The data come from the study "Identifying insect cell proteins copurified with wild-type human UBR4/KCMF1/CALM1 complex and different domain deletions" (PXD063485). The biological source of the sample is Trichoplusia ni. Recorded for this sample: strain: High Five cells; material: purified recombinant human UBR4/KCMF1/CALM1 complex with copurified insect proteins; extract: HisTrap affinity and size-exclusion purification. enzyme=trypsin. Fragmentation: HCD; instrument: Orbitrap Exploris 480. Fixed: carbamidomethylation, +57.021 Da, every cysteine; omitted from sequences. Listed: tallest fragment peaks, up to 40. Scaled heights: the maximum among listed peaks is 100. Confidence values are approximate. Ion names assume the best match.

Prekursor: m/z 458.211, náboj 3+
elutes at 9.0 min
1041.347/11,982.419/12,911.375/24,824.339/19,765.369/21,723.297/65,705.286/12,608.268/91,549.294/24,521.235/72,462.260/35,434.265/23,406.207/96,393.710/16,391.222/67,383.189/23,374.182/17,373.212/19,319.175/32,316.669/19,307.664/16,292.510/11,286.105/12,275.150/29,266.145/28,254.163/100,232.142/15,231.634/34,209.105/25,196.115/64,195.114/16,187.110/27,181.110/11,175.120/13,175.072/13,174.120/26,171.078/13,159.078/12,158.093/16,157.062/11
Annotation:
  175.12 y1
  232.14 y2
  319.18 y3
  406.21 y4
  521.24 y5
  608.27 y6
  723.30 y7
  824.34 y8
  911.38 y9
  982.42 y10
  254.16 b2
  391.22 b3
  196.12 b3++
  462.26 b4
  231.63 b4++
  549.29 b5
  275.15 b5++
  765.37 b7
  383.19 b7++
  158.09 y1-NH3
  705.29 y7-H2O
  373.21 b3-H2O
  187.11 b3-H2O++
  266.15 b5-H2O++
  316.67 b6-H2O++
  374.18 b7-H2O++
  434.27 a4
  157.06 int SS-H2O
  159.08 int AS
  175.07 int SS
  181.11 int HA-CO
  209.11 int HA
Leading candidate: RPHASTDSDSSGR
Confidence: 99%
Calculated mass: 1371.6127 Da
Protein match: AT-rich interactive domain-containing protein 4A isoform X2 (LOC113504862, A0A7E5WQX1)
Position in protein: 607-619
Organism: Trichoplusia ni
Stretches of unproven order: R1-P2